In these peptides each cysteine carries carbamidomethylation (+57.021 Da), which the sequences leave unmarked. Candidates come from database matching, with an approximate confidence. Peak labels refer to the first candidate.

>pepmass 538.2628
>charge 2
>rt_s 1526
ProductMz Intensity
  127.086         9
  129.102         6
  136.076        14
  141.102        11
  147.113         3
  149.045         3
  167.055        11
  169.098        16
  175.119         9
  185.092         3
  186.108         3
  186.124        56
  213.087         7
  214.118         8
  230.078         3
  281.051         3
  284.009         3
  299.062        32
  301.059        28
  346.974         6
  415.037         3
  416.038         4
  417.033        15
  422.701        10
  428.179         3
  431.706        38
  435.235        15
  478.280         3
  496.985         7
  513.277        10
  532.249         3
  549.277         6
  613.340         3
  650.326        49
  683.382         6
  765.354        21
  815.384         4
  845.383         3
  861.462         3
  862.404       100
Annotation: y1 +R = 175.119; y3 +PY = 435.235; y4 +N = 549.277; y5 +T = 650.326; y6 +D = 765.354; y7 +P = 862.404; y7++ = 431.706; b2 +NV = 214.118; y4-NH3 = 532.249; y7-NH3 = 845.383; y7-H2O++ = 422.701; a2 = 186.124; int(PD-CO) = 185.092; int(PD) = 213.087; int(PDTN) = 428.179; Y immonium = 136.076
Candidate: NVPDTNPYR
Estimated confidence: 99%
Other contenders: nothing close
Theoretical neutral mass: 1074.5094 Da
Bonds covered: 6 of 8
Protein match: Phosphatidylinositol polyphosphate 5-phosphatase type IV (INPP5E, Q9NRR6)
Protein positions: 451-459
Protein's organism: Homo sapiens
Measured neutral mass: 1074.511 Da
Residues whose order the peaks leave open: N1-V2, P7-Y8

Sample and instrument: Sample from Homo sapiens. Protein cleavage by trypsin. Fragment ions were generated by HCD.